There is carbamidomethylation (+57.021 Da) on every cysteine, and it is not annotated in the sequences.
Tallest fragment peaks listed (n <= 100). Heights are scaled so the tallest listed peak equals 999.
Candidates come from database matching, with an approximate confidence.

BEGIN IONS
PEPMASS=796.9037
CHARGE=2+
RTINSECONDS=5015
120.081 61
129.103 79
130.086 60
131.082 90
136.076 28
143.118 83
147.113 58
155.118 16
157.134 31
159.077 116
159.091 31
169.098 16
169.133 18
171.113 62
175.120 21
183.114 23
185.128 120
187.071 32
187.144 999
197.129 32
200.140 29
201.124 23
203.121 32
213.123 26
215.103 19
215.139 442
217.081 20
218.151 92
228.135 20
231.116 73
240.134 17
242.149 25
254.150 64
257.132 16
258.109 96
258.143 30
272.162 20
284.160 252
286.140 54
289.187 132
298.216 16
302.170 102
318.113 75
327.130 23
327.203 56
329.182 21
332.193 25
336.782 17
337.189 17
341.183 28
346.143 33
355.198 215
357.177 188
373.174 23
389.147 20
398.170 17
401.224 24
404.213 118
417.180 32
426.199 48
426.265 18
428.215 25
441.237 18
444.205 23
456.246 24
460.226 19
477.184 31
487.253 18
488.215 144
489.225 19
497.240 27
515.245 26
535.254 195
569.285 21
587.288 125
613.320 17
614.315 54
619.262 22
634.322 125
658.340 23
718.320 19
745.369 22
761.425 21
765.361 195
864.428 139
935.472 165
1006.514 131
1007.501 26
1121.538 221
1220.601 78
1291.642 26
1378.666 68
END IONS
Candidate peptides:
1. TLSAVDAAVMVMDAAK, 99%
Mods: none | Chemical formula: C67H117N17O23S2 | Calculated monoisotopic mass: 1591.7950 Da | Precursor error: -1.3 ppm | Matched intensity: 78% | Cleavages seen: 14 of 15 | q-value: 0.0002 | Order taken from the database: T1-L2
Matched peaks: 147.113 [y1], 218.151 [y2], 289.187 [y3], 404.213 [y4], 535.254 [y5], 634.322 [y6], 765.361 [y7], 864.428 [y8], 935.472 [y9], 1006.514 [y10], 1121.538 [y11], 1220.601 [y12], 1291.642 [y13], 1378.666 [y14], 215.139 [b2], 302.170 [b3], 658.340 [b7], 129.103 [y1-H2O], 130.086 [y1-NH3], 200.140 [y2-H2O], 201.124 [y2-NH3], 272.162 [y3-NH3], 197.129 [b2-H2O], 284.160 [b3-H2O], 355.198 [b4-H2O], 569.285 [b6-H2O], 187.144 [a2], 131.082 [SA-CO internal], 143.118 [AV-CO internal], 159.077 [SA internal], 171.113 [AV internal], 187.071 [DA internal], 203.121 [VM-CO internal], 215.103 [VD internal], 231.116 [VM internal], 240.134 [SAV-H2O internal], 242.149 [AAV internal], 258.109 [DAA internal], 258.143 [SAV internal], 286.140 [AVD internal], 318.113 [MDA internal], 346.143 [VMD internal], 357.177 [AVDA internal], 373.174 [SAVD internal], 389.147 [MDAA internal], 401.224 [AVMV internal], 417.180 [VMDA internal], 477.184 [MVMD internal]

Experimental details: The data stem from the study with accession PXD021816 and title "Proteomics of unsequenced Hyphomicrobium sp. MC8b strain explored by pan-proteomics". Source species: Hyphomicrobium sp. MC8b. Sample conditions: strain: MC8b; material: cells; medium: mineral minimal medium; time: exponential phase; genome: PRJEB40967. Proteins were cut into peptides with trypsin. Instrument for these spectra: Q Exactive HF.